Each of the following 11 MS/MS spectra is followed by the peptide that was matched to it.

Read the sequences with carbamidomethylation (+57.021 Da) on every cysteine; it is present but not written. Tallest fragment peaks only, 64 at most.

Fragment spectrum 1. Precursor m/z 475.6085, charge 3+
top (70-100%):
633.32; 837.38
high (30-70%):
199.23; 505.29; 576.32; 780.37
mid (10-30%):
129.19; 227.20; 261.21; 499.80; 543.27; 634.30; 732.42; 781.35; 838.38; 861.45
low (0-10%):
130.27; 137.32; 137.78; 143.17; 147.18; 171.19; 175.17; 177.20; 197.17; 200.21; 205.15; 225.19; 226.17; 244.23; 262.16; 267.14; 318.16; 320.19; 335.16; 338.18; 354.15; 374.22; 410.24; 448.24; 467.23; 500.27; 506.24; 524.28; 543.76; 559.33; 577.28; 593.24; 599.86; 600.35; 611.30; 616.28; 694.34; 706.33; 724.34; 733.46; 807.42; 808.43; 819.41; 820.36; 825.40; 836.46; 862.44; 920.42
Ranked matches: {"LLLSHEGSITLNK": 0.99}
Ions assigned: 129.19 is y1-18, 147.18 is y1, 199.23 is a2, 227.20 is b2, 261.21 is y2, 374.22 is y3, 499.80 is y9^2, 543.27 is y10^2, 599.86 is y11^2, 732.42 is y7, 733.46 is y7+i, 819.41 is b8-18, 837.38 is b8, 838.38 is b8+i, 861.45 is y8, 862.44 is y8+i

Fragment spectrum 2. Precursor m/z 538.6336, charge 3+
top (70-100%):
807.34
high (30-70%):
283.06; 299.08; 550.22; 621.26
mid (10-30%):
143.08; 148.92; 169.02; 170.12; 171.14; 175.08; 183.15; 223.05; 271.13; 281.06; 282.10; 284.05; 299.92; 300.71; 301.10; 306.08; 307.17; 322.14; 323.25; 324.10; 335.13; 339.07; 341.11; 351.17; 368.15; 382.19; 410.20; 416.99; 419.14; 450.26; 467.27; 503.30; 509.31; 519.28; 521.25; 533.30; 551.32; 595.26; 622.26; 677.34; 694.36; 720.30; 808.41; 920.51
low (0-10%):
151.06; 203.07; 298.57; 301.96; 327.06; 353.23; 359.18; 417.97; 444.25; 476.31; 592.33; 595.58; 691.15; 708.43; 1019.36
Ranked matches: {"ANPLAQVLSVAMMLR": 0.99}
Ions assigned: 169.02 is b2-17, 175.08 is y1, 271.13 is y2-17, 283.06 is b3, 368.15 is a4, 419.14 is y3, 467.27 is b5, 550.22 is y4, 551.32 is y4+i, 595.26 is b6, 621.26 is y5, 622.26 is y5+i, 694.36 is b7, 720.30 is y6, 807.34 is y7, 808.41 is y7+i, 920.51 is y8

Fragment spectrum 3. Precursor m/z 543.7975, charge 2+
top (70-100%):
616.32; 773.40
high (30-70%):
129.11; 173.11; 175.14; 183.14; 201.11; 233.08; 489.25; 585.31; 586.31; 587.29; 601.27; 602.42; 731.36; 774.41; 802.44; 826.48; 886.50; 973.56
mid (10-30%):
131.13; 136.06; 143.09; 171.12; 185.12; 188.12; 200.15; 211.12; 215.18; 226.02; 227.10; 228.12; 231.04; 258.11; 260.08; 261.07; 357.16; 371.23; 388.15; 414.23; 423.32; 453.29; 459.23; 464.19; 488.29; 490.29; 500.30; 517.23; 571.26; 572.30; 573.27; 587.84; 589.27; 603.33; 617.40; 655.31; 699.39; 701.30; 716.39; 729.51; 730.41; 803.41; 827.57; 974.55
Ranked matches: {"MEPIVEQLK": 0.99}
Ions assigned: 129.11 is y1-18, 233.08 is a2, 260.08 is y2, 371.23 is y3-17, 388.15 is y3, 453.29 is b4-18, 500.30 is y4-17, 517.23 is y4, 616.32 is y5, 617.40 is y5+i, 699.39 is b6, 729.51 is y6, 826.48 is y7, 827.57 is y7+i

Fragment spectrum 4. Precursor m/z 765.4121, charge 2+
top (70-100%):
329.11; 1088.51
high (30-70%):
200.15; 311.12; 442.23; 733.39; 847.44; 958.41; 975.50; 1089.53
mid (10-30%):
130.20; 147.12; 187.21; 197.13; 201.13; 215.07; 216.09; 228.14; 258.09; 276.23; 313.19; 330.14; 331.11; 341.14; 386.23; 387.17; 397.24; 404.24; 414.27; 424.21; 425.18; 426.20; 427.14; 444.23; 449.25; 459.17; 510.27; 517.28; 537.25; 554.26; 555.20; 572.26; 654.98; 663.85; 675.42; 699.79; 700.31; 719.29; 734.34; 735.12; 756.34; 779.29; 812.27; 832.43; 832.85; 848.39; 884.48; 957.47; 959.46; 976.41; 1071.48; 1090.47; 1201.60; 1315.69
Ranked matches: {"ITNILQNSEIQEK": 0.99}
Ions assigned: 147.12 is y1, 187.21 is a2, 197.13 is b2-18, 215.07 is b2, 258.09 is y2-18, 276.23 is y2, 311.12 is b3-18, 329.11 is b3, 386.23 is y3-18, 387.17 is y3-17, 404.24 is y3, 414.27 is a4, 424.21 is b4-18 or y7^2, 442.23 is b4, 517.28 is y4, 537.25 is b5-18, 555.20 is b5, 733.39 is y6, 734.34 is y6+i, 756.34 is prec-18^2, 847.44 is y7, 848.39 is y7+i, 884.48 is b8, 957.47 is y8-18, 958.41 is y8-17, 959.46 is y8-17+i, 975.50 is y8, 976.41 is y8+i, 1071.48 is y9-17, 1088.51 is y9, 1089.53 is y9+i, 1201.60 is y10, 1315.69 is y11

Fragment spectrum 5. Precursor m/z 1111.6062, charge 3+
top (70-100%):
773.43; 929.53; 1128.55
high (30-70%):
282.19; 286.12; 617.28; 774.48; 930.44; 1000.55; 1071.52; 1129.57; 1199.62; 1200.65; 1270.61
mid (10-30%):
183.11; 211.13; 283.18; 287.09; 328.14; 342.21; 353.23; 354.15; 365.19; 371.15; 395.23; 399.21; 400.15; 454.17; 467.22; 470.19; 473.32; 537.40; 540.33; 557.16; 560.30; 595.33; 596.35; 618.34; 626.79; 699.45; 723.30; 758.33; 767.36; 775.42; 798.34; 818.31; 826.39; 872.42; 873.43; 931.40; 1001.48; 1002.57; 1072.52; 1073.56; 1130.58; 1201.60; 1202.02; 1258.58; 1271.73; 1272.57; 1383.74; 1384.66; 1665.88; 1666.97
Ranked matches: {"AVDIPVLCASGISNVTAPLAIAAGAAGVGVGSAINR": 0.90}
Ions assigned: 286.12 is b3, 399.21 is b4, 470.19 is b9^2, 473.32 is y4, 560.30 is y5, 595.33 is b6, 617.28 is y6, 618.34 is y6+i, 699.45 is b14^2 or y7-17, 773.43 is y8, 872.42 is y9, 873.43 is y9+i, 929.53 is y10, 930.44 is y10+i, 1000.55 is y11, 1001.48 is y11+i, 1071.52 is y12, 1072.52 is y12+i, 1128.55 is y13, 1129.57 is y13+i, 1199.62 is y14, 1200.65 is y14+i, 1270.61 is y15, 1271.73 is y15+i, 1383.74 is y16, 1384.66 is y16+i

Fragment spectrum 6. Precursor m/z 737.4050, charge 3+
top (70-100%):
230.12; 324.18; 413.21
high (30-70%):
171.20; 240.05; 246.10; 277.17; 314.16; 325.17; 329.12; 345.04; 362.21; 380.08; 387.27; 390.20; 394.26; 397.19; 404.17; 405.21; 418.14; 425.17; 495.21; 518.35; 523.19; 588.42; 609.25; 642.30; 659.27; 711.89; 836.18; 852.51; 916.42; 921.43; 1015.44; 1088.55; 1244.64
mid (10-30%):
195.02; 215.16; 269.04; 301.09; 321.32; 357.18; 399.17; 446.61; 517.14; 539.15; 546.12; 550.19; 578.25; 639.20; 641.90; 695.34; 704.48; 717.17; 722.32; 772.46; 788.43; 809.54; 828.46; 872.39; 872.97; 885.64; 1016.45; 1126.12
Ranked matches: {"DNVIGLEIIEVVEQAAIASAR": 0.99}
Ions assigned: 230.12 is b2, 246.10 is y2, 301.09 is a3, 329.12 is b3, 394.26 is y8^2, 404.17 is y4, 517.14 is y5, 588.42 is y6, 659.27 is y7, 916.42 is y9, 1015.44 is y10, 1016.45 is y10+i

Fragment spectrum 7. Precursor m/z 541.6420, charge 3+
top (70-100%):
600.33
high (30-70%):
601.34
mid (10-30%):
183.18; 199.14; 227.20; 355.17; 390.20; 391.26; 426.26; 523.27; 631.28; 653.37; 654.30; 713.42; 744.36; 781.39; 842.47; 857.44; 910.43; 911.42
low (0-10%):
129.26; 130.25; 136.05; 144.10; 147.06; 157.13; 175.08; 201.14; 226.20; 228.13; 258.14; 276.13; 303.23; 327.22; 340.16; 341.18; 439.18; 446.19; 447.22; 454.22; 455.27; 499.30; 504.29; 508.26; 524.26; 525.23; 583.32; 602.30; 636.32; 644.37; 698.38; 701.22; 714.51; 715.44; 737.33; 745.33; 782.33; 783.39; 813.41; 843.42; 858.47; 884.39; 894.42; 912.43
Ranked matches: {"KPEANIQEIPISGVK": 0.99}
Ions assigned: 147.06 is y1, 226.20 is b2, 303.23 is y3, 355.17 is b3, 390.20 is y4, 426.26 is b4, 523.27 is b5-17, 524.26 is b5-17+i, 583.32 is y6-17, 600.33 is y6, 601.34 is y6+i, 636.32 is b6-17, 653.37 is b6, 713.42 is y7, 781.39 is b7, 782.33 is b7+i, 842.47 is y8, 910.43 is b8

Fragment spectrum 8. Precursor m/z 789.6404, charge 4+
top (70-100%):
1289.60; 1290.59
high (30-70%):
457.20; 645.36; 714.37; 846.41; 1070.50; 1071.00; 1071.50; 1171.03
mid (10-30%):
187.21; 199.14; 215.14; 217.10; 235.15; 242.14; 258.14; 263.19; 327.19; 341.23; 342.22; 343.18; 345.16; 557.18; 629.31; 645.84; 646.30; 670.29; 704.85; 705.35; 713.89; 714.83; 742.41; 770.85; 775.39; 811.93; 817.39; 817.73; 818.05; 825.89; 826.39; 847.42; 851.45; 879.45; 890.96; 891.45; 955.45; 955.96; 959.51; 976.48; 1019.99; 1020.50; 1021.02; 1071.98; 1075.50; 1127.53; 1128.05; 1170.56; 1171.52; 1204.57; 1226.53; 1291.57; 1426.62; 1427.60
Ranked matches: {"DTQETIQSLTEELQLHPNQAHIYYQR": 0.99}
Ions assigned: 199.14 is b2-18, 217.10 is b2, 327.19 is b3-18, 345.16 is b3, 457.20 is b4-17, 557.18 is b5-18, 629.31 is y4, 645.36 is y10^2, 670.29 is b6-18, 714.37 is y17^3, 742.41 is y5, 879.45 is y6, 890.96 is y14^2, 955.96 is y15^2, 1020.50 is y16^2, 1071.00 is y17^2, 1127.53 is y18^2, 1171.03 is y19^2, 1289.60 is y10, 1290.59 is y10+i, 1426.62 is y11, 1427.60 is b24^2

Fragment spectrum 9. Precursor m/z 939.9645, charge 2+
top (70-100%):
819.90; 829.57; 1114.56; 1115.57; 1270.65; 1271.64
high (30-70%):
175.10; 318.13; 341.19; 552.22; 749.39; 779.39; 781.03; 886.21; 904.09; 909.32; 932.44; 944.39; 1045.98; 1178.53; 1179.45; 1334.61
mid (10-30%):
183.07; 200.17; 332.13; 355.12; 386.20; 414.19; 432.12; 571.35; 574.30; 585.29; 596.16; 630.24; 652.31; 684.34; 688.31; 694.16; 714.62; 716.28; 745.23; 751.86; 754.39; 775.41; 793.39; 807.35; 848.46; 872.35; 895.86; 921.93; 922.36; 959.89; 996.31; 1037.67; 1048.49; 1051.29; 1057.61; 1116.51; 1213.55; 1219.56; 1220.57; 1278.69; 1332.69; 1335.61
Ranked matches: {"TDTNLGVGLNSIGM[+15.9949]LSDR": 0.90}
Ions assigned: 175.10 is y1, 318.13 is b3, 414.19 is b4-18, 432.12 is b4, 574.30 is a6, 585.29 is b6-17, 684.34 is b7-17, 694.16 is y6, 807.35 is y7, 1178.53 is y11, 1179.45 is y11+i, 1334.61 is y13, 1335.61 is y13+i

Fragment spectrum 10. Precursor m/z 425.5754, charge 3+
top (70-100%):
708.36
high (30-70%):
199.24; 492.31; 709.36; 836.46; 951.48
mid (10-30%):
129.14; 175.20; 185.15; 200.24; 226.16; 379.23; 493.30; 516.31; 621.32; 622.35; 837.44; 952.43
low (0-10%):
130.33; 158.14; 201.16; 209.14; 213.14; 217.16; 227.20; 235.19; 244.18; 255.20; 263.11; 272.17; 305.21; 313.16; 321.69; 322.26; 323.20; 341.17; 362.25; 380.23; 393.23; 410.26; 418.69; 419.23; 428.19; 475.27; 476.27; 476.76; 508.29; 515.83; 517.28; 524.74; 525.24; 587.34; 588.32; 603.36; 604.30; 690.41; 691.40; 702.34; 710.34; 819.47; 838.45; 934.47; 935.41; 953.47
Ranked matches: {"LIPDKSELGFR": 0.99}
Ions assigned: 158.14 is y1-17, 175.20 is y1, 199.24 is a2, 209.14 is b2-18, 305.21 is y2-17, 322.26 is y2, 379.23 is y3, 380.23 is y3+i, 418.69 is y7^2, 475.27 is y4-17, 476.27 is y8^2, 492.31 is y4, 493.30 is y4+i, 525.24 is y9^2, 603.36 is y5-18, 621.32 is y5, 622.35 is y5+i, 690.41 is y6-18, 708.36 is y6, 709.36 is y6+i, 819.47 is y7-17, 836.46 is y7, 837.44 is y7+i, 934.47 is y8-17, 935.41 is y8-17+i, 951.48 is y8

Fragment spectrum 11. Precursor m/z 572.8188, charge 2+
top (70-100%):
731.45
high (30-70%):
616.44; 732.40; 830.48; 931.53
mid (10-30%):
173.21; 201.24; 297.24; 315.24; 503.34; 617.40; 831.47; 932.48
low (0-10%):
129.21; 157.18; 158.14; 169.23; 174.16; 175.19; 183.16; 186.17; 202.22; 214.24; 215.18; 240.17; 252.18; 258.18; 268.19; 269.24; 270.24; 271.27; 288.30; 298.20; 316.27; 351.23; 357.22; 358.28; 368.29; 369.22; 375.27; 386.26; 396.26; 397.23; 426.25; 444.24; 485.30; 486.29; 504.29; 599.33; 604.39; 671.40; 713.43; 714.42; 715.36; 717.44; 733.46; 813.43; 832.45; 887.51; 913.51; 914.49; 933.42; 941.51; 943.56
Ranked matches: {"GGVTVDIQSLR": 0.99}
Ions assigned: 175.19 is y1, 214.24 is b3, 288.30 is y2, 297.24 is b4-18, 315.24 is b4, 375.27 is y3, 396.26 is b5-18, 485.30 is y4-18, 486.29 is y4-17, 503.34 is y4, 504.29 is y4+i, 616.44 is y5, 617.40 is y5+i, 714.42 is y6-17, 715.36 is y6-17+i, 731.45 is y6, 732.40 is y6+i, 830.48 is y7, 831.47 is y7+i, 931.53 is y8, 932.48 is y8+i

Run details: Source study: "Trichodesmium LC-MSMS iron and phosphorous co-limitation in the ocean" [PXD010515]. Sample source (organism): Trichodesmium erythraeum IMS101. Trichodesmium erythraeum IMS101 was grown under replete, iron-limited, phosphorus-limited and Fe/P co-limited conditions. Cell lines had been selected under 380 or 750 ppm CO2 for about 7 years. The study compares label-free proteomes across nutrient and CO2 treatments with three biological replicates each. Sample conditions: strain: IMS101. The protease here was trypsin. MS used: Orbitrap Fusion. MS2 resolution: low (0.5 m/z tolerance).